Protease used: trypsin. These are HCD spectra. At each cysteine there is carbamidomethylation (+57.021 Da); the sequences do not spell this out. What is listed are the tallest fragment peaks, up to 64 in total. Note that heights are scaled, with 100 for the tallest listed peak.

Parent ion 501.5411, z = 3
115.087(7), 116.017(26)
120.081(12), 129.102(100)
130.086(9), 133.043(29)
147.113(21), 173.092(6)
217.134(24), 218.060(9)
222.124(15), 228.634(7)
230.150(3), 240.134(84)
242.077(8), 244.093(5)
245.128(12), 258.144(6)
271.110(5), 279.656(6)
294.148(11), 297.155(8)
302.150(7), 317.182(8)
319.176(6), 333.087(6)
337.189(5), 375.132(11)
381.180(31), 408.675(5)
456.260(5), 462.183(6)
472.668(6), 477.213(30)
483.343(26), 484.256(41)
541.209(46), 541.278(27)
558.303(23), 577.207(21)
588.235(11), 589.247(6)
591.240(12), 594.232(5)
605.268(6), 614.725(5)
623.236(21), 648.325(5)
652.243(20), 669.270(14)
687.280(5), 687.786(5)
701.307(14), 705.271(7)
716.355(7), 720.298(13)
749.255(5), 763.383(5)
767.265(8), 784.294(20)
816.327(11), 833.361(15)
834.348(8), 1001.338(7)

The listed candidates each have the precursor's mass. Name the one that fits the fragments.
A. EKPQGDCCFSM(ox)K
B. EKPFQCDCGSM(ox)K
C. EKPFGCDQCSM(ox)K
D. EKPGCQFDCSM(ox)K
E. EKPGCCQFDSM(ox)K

C
The b and y ion matches total 6 for A, 7 for B, 13 for C, 8 for D and 6 for E.

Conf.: firm
Matched peaks: F immonium at 120.081 | y1-H2O at 129.102 | y1-NH3 at 130.086 | C(cam) immonium at 133.043 | y1 at 147.113 | internal PF-CO at 217.134 | internal GC at 218.060 | a2 at 230.150 | b2-H2O at 240.134 | internal DQ at 244.093 | internal PF at 245.128 | b2 at 258.144 | y4^2+ at 271.110 | y2 at 294.148 | internal PFG at 302.150 | y3-CH4SO at 317.182 | internal GCD at 333.087 | b3-H2O at 337.189 | y3 at 381.180 | b7-H2O^2+ at 408.675 | internal PFGC at 462.183 | y7^2+ at 472.668 | y4-CH4SO at 477.213 | b4-H2O at 484.256 | y4 at 541.209 | b5-H2O at 541.278 | internal PFGCD at 577.207 | y10-CH4SO^2+ at 591.240 | y5-CH4SO at 605.268 | y10-NH3^2+ at 614.725 | y10^2+ at 623.236 | y5-NH3 at 652.243 | y5 at 669.270 | y11^2+ at 687.280 | y11^2+ M+1 at 687.786 | b6-H2O at 701.307 | y6-CH4SO at 720.298 | y6-NH3 at 767.265 | y6 at 784.294 | b7-H2O at 816.327 | b7 at 834.348 | y8 at 1001.338